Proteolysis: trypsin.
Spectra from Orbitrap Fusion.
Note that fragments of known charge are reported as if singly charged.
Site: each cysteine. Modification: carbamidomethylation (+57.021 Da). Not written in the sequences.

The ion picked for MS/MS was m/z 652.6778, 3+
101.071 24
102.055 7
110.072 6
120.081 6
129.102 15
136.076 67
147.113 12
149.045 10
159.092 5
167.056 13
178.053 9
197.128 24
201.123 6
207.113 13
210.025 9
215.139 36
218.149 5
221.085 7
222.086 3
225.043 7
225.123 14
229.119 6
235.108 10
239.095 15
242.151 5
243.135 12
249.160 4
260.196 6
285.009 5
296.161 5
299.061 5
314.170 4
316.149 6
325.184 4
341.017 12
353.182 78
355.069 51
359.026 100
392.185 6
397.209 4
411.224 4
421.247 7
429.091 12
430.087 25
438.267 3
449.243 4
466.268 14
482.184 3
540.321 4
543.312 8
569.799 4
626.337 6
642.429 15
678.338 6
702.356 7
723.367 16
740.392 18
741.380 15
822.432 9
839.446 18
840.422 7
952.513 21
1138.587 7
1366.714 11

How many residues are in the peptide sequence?
Its length is 17 residues.

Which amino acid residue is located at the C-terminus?
It is lysine (K).

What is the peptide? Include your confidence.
{"ELAYLDLSVLHNNQQAK": "secure"}

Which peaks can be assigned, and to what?
y1 (147.113), y2 (218.149), y6 (702.356), y8 (952.513), y10 (1138.587), y10^2 (569.799), y11^2 (626.337), y12 (1366.714), y13^2 (740.392), b2 (243.135), b3 (314.170), y1-H2O (129.102), y2-NH3 (201.123), b2-H2O (225.123), b3-H2O (296.161), a1 (102.055), a2 (215.139), internal-DLS (316.149), Q immonium (101.071), H immonium (110.072), Y immonium (136.076)